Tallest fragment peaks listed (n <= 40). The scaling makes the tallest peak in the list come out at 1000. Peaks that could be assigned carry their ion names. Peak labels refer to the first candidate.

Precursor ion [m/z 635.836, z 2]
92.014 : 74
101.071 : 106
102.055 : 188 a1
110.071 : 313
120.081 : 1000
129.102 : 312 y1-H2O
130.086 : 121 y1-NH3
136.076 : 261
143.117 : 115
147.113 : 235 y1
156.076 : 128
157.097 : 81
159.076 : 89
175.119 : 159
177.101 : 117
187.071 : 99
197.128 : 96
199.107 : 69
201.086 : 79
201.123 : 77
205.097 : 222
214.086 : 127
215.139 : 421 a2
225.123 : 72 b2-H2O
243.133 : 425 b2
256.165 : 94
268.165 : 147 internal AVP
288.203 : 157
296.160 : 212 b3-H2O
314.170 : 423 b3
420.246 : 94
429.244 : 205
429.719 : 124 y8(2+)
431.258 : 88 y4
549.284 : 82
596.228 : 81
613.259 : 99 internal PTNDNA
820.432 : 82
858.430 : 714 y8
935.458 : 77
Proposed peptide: ELAVPTNDNAVK
Certainty: 0.90
Modifications: none | Cleavages seen: 5 of 11 | Protein match: Pre-mRNA processing factor 4 (PRP4)-like domain-containing protein (PANT1444_LOCUS7711, A0A7S0HHR4) | Organism: Phaeocystis antarctica | Neutral mass: 1269.657 Da | Residues whose order the peaks leave open: E1-L2, P5-D8, N9-V11

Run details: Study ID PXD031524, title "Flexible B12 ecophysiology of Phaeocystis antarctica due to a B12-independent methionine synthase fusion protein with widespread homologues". Sample: Phaeocystis antarctica. Digestion: trypsin. What were the spectra measured on? Q Exactive.